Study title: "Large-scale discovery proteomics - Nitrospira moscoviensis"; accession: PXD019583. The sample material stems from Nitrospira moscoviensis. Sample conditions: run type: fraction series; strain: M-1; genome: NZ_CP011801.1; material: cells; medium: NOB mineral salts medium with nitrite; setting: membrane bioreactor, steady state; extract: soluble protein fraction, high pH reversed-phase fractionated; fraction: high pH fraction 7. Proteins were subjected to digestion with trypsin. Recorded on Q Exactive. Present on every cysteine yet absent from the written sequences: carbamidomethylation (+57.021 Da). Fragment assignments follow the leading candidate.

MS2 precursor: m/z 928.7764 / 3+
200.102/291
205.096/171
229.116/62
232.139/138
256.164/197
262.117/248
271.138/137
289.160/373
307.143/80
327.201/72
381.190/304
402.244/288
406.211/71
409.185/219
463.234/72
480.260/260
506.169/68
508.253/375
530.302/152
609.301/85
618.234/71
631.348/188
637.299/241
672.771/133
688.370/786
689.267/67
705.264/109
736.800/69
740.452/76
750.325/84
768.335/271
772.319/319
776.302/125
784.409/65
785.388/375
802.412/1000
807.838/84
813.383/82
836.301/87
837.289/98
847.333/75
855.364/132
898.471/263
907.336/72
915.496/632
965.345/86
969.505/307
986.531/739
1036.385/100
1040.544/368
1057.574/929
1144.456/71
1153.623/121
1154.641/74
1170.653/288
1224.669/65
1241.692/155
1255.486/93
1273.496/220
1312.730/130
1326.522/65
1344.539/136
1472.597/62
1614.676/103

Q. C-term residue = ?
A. Residue: arginine (R).

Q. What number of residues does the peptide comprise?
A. 28 amino acid residues.

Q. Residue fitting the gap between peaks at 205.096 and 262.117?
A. The spacing comes out at 57.021. That corresponds to glycine (G), residue mass 57.021.

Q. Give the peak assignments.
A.
802.412  y8
1057.574  y11
688.370  y7
986.531  y10
915.496  y9
508.253  b5
785.388  y8-NH3
289.160  y3
1040.544  y11-NH3
969.505  y10-NH3
381.190  a4
200.102  int(AQ)
402.244  y4
1170.653  y12
768.335  b7
898.471  y9-NH3
480.260  a5
262.117  b3
637.299  b6
1273.496  b12
409.185  b4
256.164  int(AAI)
631.348  y6
205.096  b2
1241.692  y13
530.302  y5
232.139  y2
271.138  int(AQA)
1344.539  b13
855.364  b8
1312.730  y14
1153.623  y12-NH3
1614.676  b16
1255.486  b12-H2O
609.301  a6
750.325  b7-H2O
327.201  int(AAIA)
1144.456  b11
784.409  y8-H2O
1326.522  b13-H2O
1224.669  y13-NH3
229.116  int(VE)
1472.597  b14

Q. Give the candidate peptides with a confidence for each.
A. GFGFVEMSSDSEAQAAIAALNGTQLGGR (confidence 99%)